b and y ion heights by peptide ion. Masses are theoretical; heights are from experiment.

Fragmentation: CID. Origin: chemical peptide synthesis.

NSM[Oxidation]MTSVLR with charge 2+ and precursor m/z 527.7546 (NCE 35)
    470.733 = 1.00 y8++
    706.392 = 0.94 y6+
    575.351 = 0.77 y5+
    474.303 = 0.59 y4+
    853.427 = 0.58 y7+
    427.217 = 0.43 y7++
    581.206 = 0.39 b5+
    349.118 = 0.38 b3+
    480.158 = 0.37 b4+
    288.179 = 0.35 y5++
    288.203 = 0.35 y2+
    387.271 = 0.21 y3+
    175.119 = 0.20 y1+
    880.390 = 0.14 b8+
    202.082 = 0.13 b2+
    767.306 = 0.10 b7+
    668.238 = 0.06 b6+
    940.459 = 0.04 y8+

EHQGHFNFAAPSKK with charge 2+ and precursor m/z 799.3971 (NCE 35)
    1139.502 = 1.00 b10+
    734.876 = 1.00 y13++
    459.293 = 0.82 y4+
    726.344 = 0.61 b13++
    1203.627 = 0.41 y11+
    736.316 = 0.38 b6+
    666.346 = 0.25 y12++
    1009.547 = 0.23 y9+
    1068.465 = 0.23 b9+
    862.478 = 0.22 y8+
    530.330 = 0.22 y5+
    1331.686 = 0.17 y12+
    1146.605 = 0.16 y10+
    748.435 = 0.16 y7+
    601.367 = 0.13 y6+
    267.109 = 0.13 b2+
    395.167 = 0.13 b3+
    589.248 = 0.12 b5+
    602.317 = 0.08 y11++
    997.427 = 0.08 b8+
    850.359 = 0.07 b7+
    573.806 = 0.07 y10++
    662.297 = 0.05 b12++
    362.240 = 0.04 y3+
    1323.587 = 0.04 b12+
    425.683 = 0.04 b7++
    618.781 = 0.03 b11++
    275.208 = 0.03 y2+
    452.189 = 0.03 b4+
    570.255 = 0.03 b10++
    499.217 = 0.02 b8++
    1451.682 = 0.02 b13+
    1236.554 = 0.01 b11+
    1468.744 = 0.01 y13+

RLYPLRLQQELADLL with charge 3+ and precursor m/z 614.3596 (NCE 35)
    855.489 = 1.00 b14++
    798.946 = 0.89 b13++
    799.494 = 0.79 b6+
    741.433 = 0.28 b12++
    705.914 = 0.24 b11++
    649.372 = 0.06 b10++
    584.851 = 0.04 b9++
    245.186 = 0.04 y2+
    599.843 = 0.04 y10++
    520.822 = 0.04 b8++
    400.250 = 0.03 b6++
    360.213 = 0.03 y3+
    801.435 = 0.02 y7+
    431.250 = 0.02 y4+
    912.578 = 0.01 b7+
    544.334 = 0.01 y5+
    673.377 = 0.01 y6+
    456.793 = 0.01 b7++
    643.393 = 0.01 b5+
    530.309 = 0.01 b4+
    1042.578 = 0.01 y9+
    656.385 = 0.01 y11++
    433.256 = 0.01 b3+
    929.494 = 0.01 y8+
    270.192 = 0.01 b2+
    786.443 = 0.01 y13++
    842.985 = 0.01 y14++
    1040.636 = 0.01 b8+
    217.132 = 0.01 b3++
    322.200 = 0.01 b5++
    1297.738 = 0.01 b10+

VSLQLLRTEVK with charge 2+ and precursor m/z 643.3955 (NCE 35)
    1040.610 = 1.00 b9+
    1139.678 = 0.45 b10+
    858.541 = 0.29 y7+
    593.861 = 0.28 y10++
    550.345 = 0.26 y9++
    745.457 = 0.24 y6+
    246.181 = 0.23 y2+
    986.599 = 0.19 y8+
    632.373 = 0.18 y5+
    810.520 = 0.13 b7+
    520.809 = 0.09 b9++
    493.803 = 0.09 y8++
    476.271 = 0.09 y4+
    911.567 = 0.08 b8+
    541.334 = 0.05 b5+
    428.250 = 0.04 b4+
    1099.683 = 0.04 y9+
    456.287 = 0.03 b8++
    300.192 = 0.03 b3+
    654.419 = 0.02 b6+
    570.343 = 0.02 b10++
    1186.715 = 0.02 y10+
    405.763 = 0.01 b7++
    375.224 = 0.01 y3+
    187.108 = 0.01 b2+
    373.232 = 0.01 y6++

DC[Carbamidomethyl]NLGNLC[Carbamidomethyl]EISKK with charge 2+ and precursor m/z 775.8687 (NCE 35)
    718.355 = 1.00 y12++
    1048.546 = 0.81 y9+
    764.397 = 0.32 y6+
    276.065 = 0.27 b2+
    1275.673 = 0.25 y11+
    991.524 = 0.16 y8+
    877.481 = 0.16 y7+
    390.108 = 0.15 b3+
    1161.630 = 0.15 y10+
    503.192 = 0.15 b4+
    475.324 = 0.15 y4+
    638.340 = 0.14 y11++
    362.240 = 0.13 y3+
    1276.530 = 0.13 b11+
    702.816 = 0.08 b12++
    581.318 = 0.07 y10++
    604.366 = 0.07 y5+
    275.208 = 0.06 y2+
    1189.498 = 0.06 b10+
    674.256 = 0.06 b6+
    1404.625 = 0.05 b12+
    560.213 = 0.04 b5+
    1076.414 = 0.04 b9+
    787.340 = 0.03 b7+
    524.776 = 0.02 y9++
    496.266 = 0.02 y8++
    439.244 = 0.01 y7++
    947.371 = 0.01 b8+

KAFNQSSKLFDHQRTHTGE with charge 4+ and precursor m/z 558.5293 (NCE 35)
    702.357 = 1.00 b12++
    633.828 = 0.42 b11++
    701.672 = 0.34 y18+++
    642.662 = 0.19 b16+++
    670.821 = 0.19 y11++
    695.352 = 0.14 b18+++
    614.279 = 0.08 y10++
    763.373 = 0.07 b7+
    778.384 = 0.07 y13++
    821.900 = 0.06 y14++
    676.341 = 0.06 b6+
    676.345 = 0.06 b17+++
    306.130 = 0.05 y3+
    700.337 = 0.05 y6+
    942.951 = 0.04 y16++
    628.970 = 0.04 y16+++
    734.868 = 0.03 y12++
    828.396 = 0.03 y7+
    414.702 = 0.03 y7++
    461.251 = 0.03 b4+
    544.236 = 0.02 y5+
    519.259 = 0.02 y13+++
    490.248 = 0.02 y12+++
    447.550 = 0.02 y11+++
    409.855 = 0.02 y10+++
    205.082 = 0.02 y2+
    891.468 = 0.02 b8+
    468.574 = 0.02 b12+++
    548.269 = 0.02 y14+++
    443.188 = 0.02 y4+
    589.309 = 0.02 b5+
    885.930 = 0.01 y15++
    576.314 = 0.01 b10++
    350.672 = 0.01 y6++
    965.455 = 0.01 y8+
    347.208 = 0.01 b3+
    563.294 = 0.01 b14+++
    295.158 = 0.01 b5++
    446.238 = 0.01 b8++
    766.386 = 0.01 b13++
    322.490 = 0.01 y8+++
    382.190 = 0.01 b7++
    338.674 = 0.01 b6++
    200.139 = 0.01 b2+
    894.961 = 0.01 b15++
    231.129 = 0.01 b4++
    272.622 = 0.01 y5++
    1080.482 = 0.01 y9+
    1227.550 = 0.01 y10+
    234.117 = 0.01 y6+++
    1004.552 = 0.01 b9+
    1266.648 = 0.01 b11+
    1016.485 = 0.01 y17++
    844.437 = 0.01 b14++
    1042.525 = 0.01 b18++
    335.522 = 0.01 b9+++
    222.098 = 0.01 y4++
    1014.014 = 0.01 b17++
    1340.634 = 0.01 y11+
    963.490 = 0.01 b16++
    174.108 = 0.01 b3++
    1403.707 = 0.01 b12+
    1151.621 = 0.01 b10+

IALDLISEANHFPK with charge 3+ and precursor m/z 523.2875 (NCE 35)
    727.886 = 1.00 y13++
    635.825 = 0.35 y11++
    185.128 = 0.14 b2+
    578.311 = 0.10 y10++
    465.227 = 0.04 y8++
    413.239 = 0.03 b4+
    929.448 = 0.02 y8+
    298.213 = 0.02 b3+
    391.234 = 0.02 y3+
    244.166 = 0.01 y2+
    713.373 = 0.01 y6+
    421.711 = 0.01 y7++
    642.336 = 0.01 y5+
    357.190 = 0.01 y6++
    639.408 = 0.01 b6+
    842.416 = 0.01 y7+
    662.848 = 0.01 b12++
    526.324 = 0.01 b5+
    1042.532 = 0.01 y9+
    855.482 = 0.01 b8+
    726.440 = 0.01 b7+
    528.293 = 0.01 y4+
    321.672 = 0.01 y5++
    264.650 = 0.01 y4++
    926.519 = 0.01 b9+
    147.113 = 0.01 y1+
    1177.621 = 0.01 b11+
    1040.562 = 0.01 b10+
    1155.616 = 0.01 y10+

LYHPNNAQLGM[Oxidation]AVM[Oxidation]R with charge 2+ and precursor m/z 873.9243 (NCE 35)
    1333.635 = 1.00 y12+
    735.851 = 0.70 y13++
    414.214 = 0.59 b3+
    810.389 = 0.40 b7+
    667.321 = 0.25 y12++
    696.317 = 0.15 y6+
    1051.532 = 0.13 b9+
    1236.582 = 0.12 y11+
    938.448 = 0.11 b8+
    1008.497 = 0.08 y9+
    739.352 = 0.07 b6+
    937.459 = 0.07 y8+
    817.382 = 0.06 y14++
    1122.539 = 0.05 y10+
    1425.694 = 0.04 b13+
    625.309 = 0.03 b5+
    1108.553 = 0.03 b10+
    1255.589 = 0.03 b11+
    1572.730 = 0.02 b14+
    1326.626 = 0.02 b12+
    663.817 = 0.02 b12++
    639.295 = 0.02 y5+
    628.298 = 0.02 b11++
    511.266 = 0.02 b4+
    492.260 = 0.02 y4+
    322.154 = 0.02 y2+
    421.223 = 0.01 y3+
    618.795 = 0.01 y11++
    786.869 = 0.01 b14++
    713.351 = 0.01 b13++
    526.270 = 0.01 b9++
    1470.694 = 0.01 y13+
    405.204 = 0.01 y7++

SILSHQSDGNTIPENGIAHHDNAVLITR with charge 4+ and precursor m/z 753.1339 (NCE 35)
    878.958 = 1.00 y16++
    586.308 = 0.27 y16+++
    570.768 = 0.12 b11++
    937.137 = 0.05 y26+++
    627.310 = 0.04 b12++
    1253.612 = 0.04 b12+
    935.500 = 0.04 y17++
    1140.528 = 0.03 b11+
    870.432 = 0.03 y24+++
    708.889 = 0.03 y13++
    623.836 = 0.02 y11++
    624.003 = 0.02 y17+++
    1254.597 = 0.02 b24++
    680.378 = 0.02 y12++
    765.910 = 0.02 y14++
    553.957 = 0.02 y15+++
    588.318 = 0.01 y10++
    868.416 = 0.01 b8+
    1039.480 = 0.01 b10+
    830.432 = 0.01 y15++
    666.357 = 0.01 b6+
    901.510 = 0.01 y8+
    986.480 = 0.01 b19++
    520.244 = 0.01 b10++
    986.024 = 0.01 y18++
    899.443 = 0.01 y25+++
    714.707 = 0.01 y20+++
    824.746 = 0.01 y23+++
    786.483 = 0.01 y7+
    601.403 = 0.01 y5+
    925.437 = 0.01 b9+
    836.734 = 0.01 b24+++
    1236.615 = 0.01 y23++
    825.890 = 0.01 b16++
    695.699 = 0.01 y19+++
    502.335 = 0.01 y4+
    276.167 = 0.01 y2+
    657.685 = 0.01 y18+++
    657.989 = 0.01 b19+++
    672.440 = 0.01 y6+
    974.832 = 0.01 y27+++
    917.950 = 0.01 b18++
    401.239 = 0.01 b4+
    389.251 = 0.01 y3+
    538.298 = 0.01 b5+
    463.222 = 0.01 b9++
    1038.569 = 0.01 y9+
    1175.628 = 0.01 y10+
    451.259 = 0.01 y8++
    1359.749 = 0.01 y12+
    1043.045 = 0.01 y19++
    803.711 = 0.01 b23+++
    1246.665 = 0.01 y11+
    1112.522 = 0.01 b21++
    780.032 = 0.01 b22+++
    874.428 = 0.01 b25+++
    314.207 = 0.01 b3+
    1071.556 = 0.01 y20++
    301.205 = 0.01 y5++
    472.928 = 0.01 y13+++
    1172.586 = 0.01 y22++
    1169.544 = 0.01 b22++
    797.379 = 0.01 b15++
    1479.707 = 0.01 b14+
    416.227 = 0.01 y11+++
    1348.660 = 0.01 y25++
    251.671 = 0.01 y4++
    346.861 = 0.01 y9+++
    453.921 = 0.01 y12+++
    1205.062 = 0.01 b23++

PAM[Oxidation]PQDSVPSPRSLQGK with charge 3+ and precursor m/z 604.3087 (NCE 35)
    748.397 = 1.00 y14++
    485.277 = 0.20 y9++
    578.328 = 0.20 y11++
    821.914 = 0.16 y15++
    316.133 = 0.14 b3+
    969.548 = 0.12 y9+
    656.271 = 0.08 b6+
    857.433 = 0.07 y16++
    635.841 = 0.04 y12++
    699.870 = 0.02 y13++
    743.303 = 0.02 b7+
    842.371 = 0.02 b8+
    785.463 = 0.02 y7+
    740.367 = 0.01 b14++
    534.812 = 0.01 y10++
    541.244 = 0.01 b5+
    393.235 = 0.01 y7++
    204.134 = 0.01 y2+
    804.396 = 0.01 b15++
    1155.648 = 0.01 y11+
    413.185 = 0.01 b4+
    832.907 = 0.01 b16++
    532.309 = 0.01 y5+
    872.495 = 0.01 y8+
    1270.675 = 0.01 y12+
    1068.616 = 0.01 y10+
    436.751 = 0.01 y8++
    640.309 = 0.01 b12++
    445.277 = 0.01 y4+
    332.193 = 0.01 y3+
    688.410 = 0.01 y6+
    169.097 = 0.01 b2+
    223.142 = 0.01 y4++
    939.424 = 0.01 b9+
    1026.456 = 0.01 b10+

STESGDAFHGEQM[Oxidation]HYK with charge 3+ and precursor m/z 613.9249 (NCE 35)
    826.344 = 1.00 y14++
    718.307 = 0.23 y12++
    632.282 = 0.12 y10++
    689.796 = 0.06 y11++
    189.087 = 0.06 b2+
    523.230 = 0.03 y8++
    405.162 = 0.02 b4+
    908.393 = 0.02 y7+
    577.210 = 0.02 b6+
    318.130 = 0.02 b3+
    559.723 = 0.01 b11++
    454.700 = 0.01 y7++
    847.331 = 0.01 b15++
    876.868 = 0.01 y15++
    722.329 = 0.01 y5+
    310.176 = 0.01 y2+
    765.799 = 0.01 b14++
    594.270 = 0.01 y4+
    761.823 = 0.01 y13++
    795.316 = 0.01 b8+
    426.189 = 0.01 y6++
    462.183 = 0.01 b5+
    361.668 = 0.01 y5++
    851.372 = 0.01 y6+
    623.752 = 0.01 b12++
    447.235 = 0.01 y3+
    1045.452 = 0.01 y8+
    932.374 = 0.01 b9+
    648.247 = 0.01 b7+
    297.639 = 0.01 y4++
    697.270 = 0.01 b13++
    224.121 = 0.01 y3++
    1118.438 = 0.01 b11+
    989.396 = 0.01 b10+
    1263.557 = 0.01 y10+
    1192.520 = 0.01 y9+
    1393.532 = 0.01 b13+

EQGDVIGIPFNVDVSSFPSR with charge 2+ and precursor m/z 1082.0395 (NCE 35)
    1351.664 = 1.00 y12+
    812.415 = 0.25 b8+
    1521.770 = 0.17 y14+
    680.336 = 0.06 y6+
    894.432 = 0.05 y8+
    993.500 = 0.04 y9+
    1634.854 = 0.04 y15+
    1269.647 = 0.04 b12+
    642.309 = 0.04 b6+
    1107.543 = 0.03 y10+
    699.331 = 0.02 b7+
    779.405 = 0.02 y7+
    1804.875 = 0.02 b17+
    953.489 = 0.02 y18++
    1464.748 = 0.02 y13+
    1483.743 = 0.01 b14+
    359.204 = 0.01 y3+
    506.272 = 0.01 y4+
    761.388 = 0.01 y14++
    1570.775 = 0.01 b15+
    1254.611 = 0.01 y11+
    1056.536 = 0.01 b10+
    1384.674 = 0.01 b13+
    593.304 = 0.01 y5+
    1657.807 = 0.01 b16+
    1848.949 = 0.01 y17+
    817.930 = 0.01 y15++
    529.225 = 0.01 b5+
    1170.579 = 0.01 b11+
    676.336 = 0.01 y12++
    1733.922 = 0.01 y16+
    732.878 = 0.01 y13++
    430.157 = 0.01 b4+
    1905.970 = 0.01 y18+
    554.275 = 0.01 y10++

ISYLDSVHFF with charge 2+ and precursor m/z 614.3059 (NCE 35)
    751.341 = 1.00 y6+
    1027.488 = 0.79 y8+
    514.248 = 0.55 y8++
    864.425 = 0.52 y7+
    636.314 = 0.37 y5+
    450.214 = 0.36 y3+
    592.298 = 0.30 b5+
    364.187 = 0.25 b3+
    531.766 = 0.25 b9++
    1114.520 = 0.25 y9+
    477.271 = 0.21 b4+
    915.457 = 0.21 b8+
    313.155 = 0.16 y2+
    201.123 = 0.13 b2+
    549.282 = 0.12 y4+
    778.398 = 0.09 b7+
    1062.526 = 0.08 b9+
    557.764 = 0.06 y9++
    458.232 = 0.05 b8++
    679.330 = 0.04 b6+
    376.174 = 0.01 y6++

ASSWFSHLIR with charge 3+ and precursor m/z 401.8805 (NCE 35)
    523.283 = 1.00 y8++
    479.767 = 0.13 y7++
    566.799 = 0.10 y9++
    386.727 = 0.09 y6++
    159.076 = 0.09 b2+
    313.193 = 0.02 y5++
    175.119 = 0.02 y1+
    625.378 = 0.01 y5+
    772.446 = 0.01 y6+
    288.203 = 0.01 y2+
    269.677 = 0.01 y4++
    246.108 = 0.01 b3+
    515.261 = 0.01 b9++
    579.256 = 0.01 b5+
    201.147 = 0.01 y3++
    432.188 = 0.01 b4+
    401.287 = 0.01 y3+
    803.347 = 0.01 b7+
    402.177 = 0.01 b7++